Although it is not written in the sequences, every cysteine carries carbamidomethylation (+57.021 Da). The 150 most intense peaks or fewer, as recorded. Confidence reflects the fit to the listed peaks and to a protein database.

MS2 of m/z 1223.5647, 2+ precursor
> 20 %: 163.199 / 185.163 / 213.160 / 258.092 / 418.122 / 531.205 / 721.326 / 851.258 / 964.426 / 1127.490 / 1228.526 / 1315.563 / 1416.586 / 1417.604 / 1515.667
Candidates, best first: {"LVTSPCCIVTSTYGWTANMER": "90%"}
Mass error: +0.9 ppm
Matched intensity: 64%
Cleavages seen: 7 of 20
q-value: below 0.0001
Species: Homo sapiens
Observed mass: 2445.115 Da
Order taken from the database: L1-V2, T3-I8, V9-T10, G14-W15, T16-R21
Identified fragments: 185.163: a2; 213.160: b2; 418.122: PCC internal; 531.205: PCCI internal; 721.326: y6; 964.426: y8; 1127.490: y9; 1228.526: y10; 1315.563: y11; 1515.667: y13

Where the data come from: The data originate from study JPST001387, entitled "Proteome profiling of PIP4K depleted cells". organism=Homo sapiens. Sample details: strain: U2OS; material: cells. Proteins were cut into peptides with trypsin. Mass spectrometer: Q Exactive.